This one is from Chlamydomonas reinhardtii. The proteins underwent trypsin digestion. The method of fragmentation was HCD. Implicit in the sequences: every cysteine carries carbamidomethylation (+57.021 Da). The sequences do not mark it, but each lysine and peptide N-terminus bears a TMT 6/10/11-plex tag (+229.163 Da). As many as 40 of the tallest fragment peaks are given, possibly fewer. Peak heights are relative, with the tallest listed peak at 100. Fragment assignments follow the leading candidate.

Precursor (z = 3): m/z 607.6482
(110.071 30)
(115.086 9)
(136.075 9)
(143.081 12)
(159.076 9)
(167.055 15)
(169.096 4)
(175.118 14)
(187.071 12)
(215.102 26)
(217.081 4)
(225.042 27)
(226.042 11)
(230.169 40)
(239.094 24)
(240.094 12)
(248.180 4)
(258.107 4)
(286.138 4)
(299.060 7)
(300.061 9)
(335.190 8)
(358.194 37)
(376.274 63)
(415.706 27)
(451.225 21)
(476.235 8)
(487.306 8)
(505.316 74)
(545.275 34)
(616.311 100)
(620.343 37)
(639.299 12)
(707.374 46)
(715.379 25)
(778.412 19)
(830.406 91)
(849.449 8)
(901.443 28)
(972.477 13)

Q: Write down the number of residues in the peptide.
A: Peptide length = 14 residues.

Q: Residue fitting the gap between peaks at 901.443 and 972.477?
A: That is a gap of 71.034, so it matches alanine (A) (residue mass 71.037).

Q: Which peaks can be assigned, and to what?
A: [(376.274, "y1"), (505.316, "y2"), (620.343, "y3"), (707.374, "y4"), (778.412, "y5"), (849.449, "y6"), (545.275, "b3"), (616.311, "b4"), (715.379, "b5"), (830.406, "b6"), (901.443, "b7"), (972.477, "b8"), (487.306, "y2-H2O"), (115.086, "internal AA-CO"), (143.081, "internal AA"), (159.076, "internal AS"), (187.071, "internal DA"), (215.102, "internal VD"), (258.107, "internal DAA"), (286.138, "internal DAV"), (230.169, "whole tag")]

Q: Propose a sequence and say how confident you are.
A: AEDAVDAAAASN(+0.98)EK (prob. 99%)

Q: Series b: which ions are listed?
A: b3, b4, b5, b6, b7 and b8.

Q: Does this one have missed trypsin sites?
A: None present.

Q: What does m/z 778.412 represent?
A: The peak at m/z 778.412 comes from y5, that is, the last 5 residues (ASNEK), charge 1+.

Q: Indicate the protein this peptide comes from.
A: Fungal lipase-type domain-containing protein (CHLRE_09g390615v5, A0A2K3DE56), residues 405 to 418.